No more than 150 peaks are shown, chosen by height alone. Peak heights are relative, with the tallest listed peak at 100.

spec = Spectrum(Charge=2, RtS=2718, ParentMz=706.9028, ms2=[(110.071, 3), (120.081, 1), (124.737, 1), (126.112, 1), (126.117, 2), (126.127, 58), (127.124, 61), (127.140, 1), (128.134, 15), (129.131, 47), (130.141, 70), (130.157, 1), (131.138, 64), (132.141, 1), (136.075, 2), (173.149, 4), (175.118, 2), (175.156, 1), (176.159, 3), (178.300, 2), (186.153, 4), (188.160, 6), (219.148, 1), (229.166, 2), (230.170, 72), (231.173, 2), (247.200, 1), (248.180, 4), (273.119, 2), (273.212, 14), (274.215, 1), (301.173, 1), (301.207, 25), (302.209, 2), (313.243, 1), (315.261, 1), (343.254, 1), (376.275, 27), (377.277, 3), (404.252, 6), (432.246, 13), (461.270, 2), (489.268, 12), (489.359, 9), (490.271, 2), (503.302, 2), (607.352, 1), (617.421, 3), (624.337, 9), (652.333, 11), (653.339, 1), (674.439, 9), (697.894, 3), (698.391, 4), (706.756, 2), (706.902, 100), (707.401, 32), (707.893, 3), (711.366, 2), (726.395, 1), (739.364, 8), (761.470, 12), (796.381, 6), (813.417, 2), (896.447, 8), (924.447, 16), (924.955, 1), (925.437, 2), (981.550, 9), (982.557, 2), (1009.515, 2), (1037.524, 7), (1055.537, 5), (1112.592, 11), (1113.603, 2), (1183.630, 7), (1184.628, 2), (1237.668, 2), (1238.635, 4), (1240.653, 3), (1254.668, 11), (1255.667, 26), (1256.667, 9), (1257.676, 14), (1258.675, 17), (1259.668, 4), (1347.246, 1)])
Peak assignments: y1 = 376.275 | y2 = 489.359 | y3 = 617.421 | y4 = 674.439 | y5 = 761.470 | y7 = 981.550 | y8 = 1112.592 | b1 = 301.207 | b2 = 432.246 | b3 = 489.268 | b4 = 652.333 | b5 = 739.364 | b6 = 796.381 | b7 = 924.447 | b8 = 1037.524 | a1 = 273.212 | a2 = 404.252 | a3 = 461.270 | a4 = 624.337 | a5 = 711.366 | a7 = 896.447 | prec-H2O 2+ = 697.894 | prec-NH3 2+ = 698.391 | prec 2+ = 706.902 | int. SGQ = 273.119 | Y immonium = 136.075 | tag ion = 230.170 | tag reporter = 126.117 | tag reporter = 126.127 | tag reporter = 127.124 | tag reporter = 127.140 | tag reporter = 128.134 | tag reporter = 129.131 | tag reporter = 130.141 | tag reporter = 131.138 | tag reporter 13C = 132.141 | tag ion 13C = 231.173 | a1 13C = 274.215 | b1 13C = 302.209 | y1 13C = 377.277 | b3 13C = 490.271 | b4 13C = 653.339 | prec 2+ 13C = 707.401 | y7 13C = 982.557 | y8 13C = 1113.603
Sequences that fit:
1. [TMT6plex]-AMGYSGQLK[TMT6plex], 0.99
Mods: a TMT 6/10/11-plex tag on the N-terminus and a TMT 6/10/11-plex tag on K9 | Monoisotopic mass: 1411.7899 Da | Precursor error: +0.8 ppm | Cleavages seen: 8 of 8

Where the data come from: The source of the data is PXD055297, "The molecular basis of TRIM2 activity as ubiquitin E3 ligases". Species in the dataset: Homo sapiens and Mus musculus. The sample: method: TMT isobaric labelling, high pH reversed-phase fractionation, nanoLC-MS/MS DDA; fraction: fraction 3. Digest: trypsin. Fragmented by HCD.